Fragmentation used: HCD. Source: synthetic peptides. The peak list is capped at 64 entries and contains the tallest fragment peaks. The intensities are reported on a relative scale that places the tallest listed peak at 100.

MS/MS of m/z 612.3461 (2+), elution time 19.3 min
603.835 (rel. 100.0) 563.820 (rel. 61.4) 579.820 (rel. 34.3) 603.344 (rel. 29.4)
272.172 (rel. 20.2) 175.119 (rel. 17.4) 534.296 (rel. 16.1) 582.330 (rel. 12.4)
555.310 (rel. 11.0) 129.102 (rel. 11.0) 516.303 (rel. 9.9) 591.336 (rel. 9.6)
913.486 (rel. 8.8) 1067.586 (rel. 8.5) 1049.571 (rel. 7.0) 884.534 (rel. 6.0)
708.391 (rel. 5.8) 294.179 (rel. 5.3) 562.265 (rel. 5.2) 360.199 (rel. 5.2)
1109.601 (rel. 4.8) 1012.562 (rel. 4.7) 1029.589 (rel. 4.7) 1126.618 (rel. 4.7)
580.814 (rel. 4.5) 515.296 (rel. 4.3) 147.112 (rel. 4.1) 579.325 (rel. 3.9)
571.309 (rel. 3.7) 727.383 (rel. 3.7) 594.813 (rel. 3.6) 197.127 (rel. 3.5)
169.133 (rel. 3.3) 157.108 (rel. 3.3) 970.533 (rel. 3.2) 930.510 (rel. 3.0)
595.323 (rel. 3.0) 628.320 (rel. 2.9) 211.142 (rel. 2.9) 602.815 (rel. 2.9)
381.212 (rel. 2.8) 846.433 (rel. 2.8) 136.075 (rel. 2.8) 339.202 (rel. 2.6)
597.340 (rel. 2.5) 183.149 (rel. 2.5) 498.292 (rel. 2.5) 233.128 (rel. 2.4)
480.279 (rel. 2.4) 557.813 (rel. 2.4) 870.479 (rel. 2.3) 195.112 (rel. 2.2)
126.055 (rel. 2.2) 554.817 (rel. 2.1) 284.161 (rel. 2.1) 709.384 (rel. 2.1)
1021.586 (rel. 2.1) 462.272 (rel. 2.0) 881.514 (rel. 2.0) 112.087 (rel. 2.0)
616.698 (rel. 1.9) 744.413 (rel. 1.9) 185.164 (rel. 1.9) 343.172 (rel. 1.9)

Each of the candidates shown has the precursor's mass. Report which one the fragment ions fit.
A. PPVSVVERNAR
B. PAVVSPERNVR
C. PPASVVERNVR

Answer A: PPVSVVERNAR. b and y ion matches: 15 for A, 4 for B and 7 for C.

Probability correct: 0.99
Peak identities:
175.119 → y1
360.199 → y3
516.303 → y4
744.413 → y6
930.510 → y8
1029.589 → y9
515.296 → y9++
1126.618 → y10
563.820 → y10++
195.112 → b2
294.179 → b3
381.212 → b4
480.279 → b5
708.391 → b7
1049.571 → b10
157.108 → y1-H2O
343.172 → y3-NH3
498.292 → y4-H2O
628.320 → y5-NH3
727.383 → y6-NH3
913.486 → y8-NH3
1012.562 → y9-NH3
1109.601 → y10-NH3
554.817 → y10-H2O++
555.310 → y10-NH3++
462.272 → b5-H2O
603.344 → parent-H2O++
603.835 → parent-NH3++
169.133 → internal-PV-CO
197.127 → internal-PV
284.161 → internal-PVS
112.087 → Imm-R-NH3